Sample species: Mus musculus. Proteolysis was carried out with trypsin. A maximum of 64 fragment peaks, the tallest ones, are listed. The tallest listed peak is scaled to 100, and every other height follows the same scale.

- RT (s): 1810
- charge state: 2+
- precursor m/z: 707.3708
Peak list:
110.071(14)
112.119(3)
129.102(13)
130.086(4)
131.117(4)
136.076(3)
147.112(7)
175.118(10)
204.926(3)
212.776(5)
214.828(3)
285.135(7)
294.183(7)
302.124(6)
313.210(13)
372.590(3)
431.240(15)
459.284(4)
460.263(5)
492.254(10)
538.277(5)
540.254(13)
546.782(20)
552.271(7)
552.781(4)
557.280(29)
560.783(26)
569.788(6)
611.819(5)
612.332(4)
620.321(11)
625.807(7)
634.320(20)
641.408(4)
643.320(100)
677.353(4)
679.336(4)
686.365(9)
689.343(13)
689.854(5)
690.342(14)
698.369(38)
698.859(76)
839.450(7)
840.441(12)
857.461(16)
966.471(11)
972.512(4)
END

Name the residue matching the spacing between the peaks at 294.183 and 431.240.
It works out to 137.057, which fits histidine (H) (residue mass 137.059).

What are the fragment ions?
  147.112 y1
  294.183 y2
  431.240 y3
  857.461 y7
  313.210 b2
  557.280 b4
  492.254 b8(2+)
  560.783 b9(2+)
  634.320 b10(2+)
  129.102 y1-H2O
  130.086 y1-NH3
  840.441 y7-NH3
  620.321 y10-H2O(2+)
  540.254 b4-NH3
  966.471 b8-NH3
  552.271 b9-NH3(2+)
  625.807 b10-NH3(2+)
  698.369 parent-H2O(2+)
  698.859 parent-NH3(2+)
  285.135 int HF
  110.071 H immonium

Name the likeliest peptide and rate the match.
{"RREDQGLQHFK": "secure, 98%"}

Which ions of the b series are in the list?
b2, b4, b8, b9 and b10.

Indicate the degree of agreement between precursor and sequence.
The m/z should be 707.3709 in theory, so the error is -0.2 ppm.

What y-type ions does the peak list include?
y1, y2, y3 and y7.

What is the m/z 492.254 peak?
Identity of m/z 492.254: b8(2+) - the first 8 residues (RREDQGLQ), charge 2+.